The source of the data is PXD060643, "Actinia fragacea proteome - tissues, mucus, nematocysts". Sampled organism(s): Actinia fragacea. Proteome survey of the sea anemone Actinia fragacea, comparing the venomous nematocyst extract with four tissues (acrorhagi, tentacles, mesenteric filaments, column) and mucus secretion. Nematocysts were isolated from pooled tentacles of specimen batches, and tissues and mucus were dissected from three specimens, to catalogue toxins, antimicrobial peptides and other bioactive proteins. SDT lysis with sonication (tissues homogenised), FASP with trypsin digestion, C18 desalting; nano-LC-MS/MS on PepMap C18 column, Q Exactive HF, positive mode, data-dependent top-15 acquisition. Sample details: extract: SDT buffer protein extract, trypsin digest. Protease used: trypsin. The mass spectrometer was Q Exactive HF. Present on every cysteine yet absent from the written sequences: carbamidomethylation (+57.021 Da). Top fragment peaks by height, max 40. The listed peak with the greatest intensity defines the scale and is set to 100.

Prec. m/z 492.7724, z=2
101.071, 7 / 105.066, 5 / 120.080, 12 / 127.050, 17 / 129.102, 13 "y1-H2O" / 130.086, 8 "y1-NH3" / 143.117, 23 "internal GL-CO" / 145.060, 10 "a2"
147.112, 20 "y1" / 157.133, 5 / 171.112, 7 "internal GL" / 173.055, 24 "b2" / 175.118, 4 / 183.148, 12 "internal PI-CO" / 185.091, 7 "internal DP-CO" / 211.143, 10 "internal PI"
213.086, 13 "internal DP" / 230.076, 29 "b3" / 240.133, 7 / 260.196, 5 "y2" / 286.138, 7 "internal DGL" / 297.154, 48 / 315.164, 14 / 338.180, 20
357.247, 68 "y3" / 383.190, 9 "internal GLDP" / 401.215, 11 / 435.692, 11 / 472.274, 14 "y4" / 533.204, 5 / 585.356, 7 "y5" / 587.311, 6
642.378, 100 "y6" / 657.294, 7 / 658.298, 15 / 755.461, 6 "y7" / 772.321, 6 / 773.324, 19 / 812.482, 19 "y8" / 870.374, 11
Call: GDGLGLDPIK
Probability correct: 99%
Elemental formula: C43H73N11O15
Calculated monoisotopic mass: 983.5288 Da
Error: +1.5 ppm
Explained intensity: 64%
Bond coverage: 8 of 9
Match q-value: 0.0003
Residues the ladder does not order: G1-D2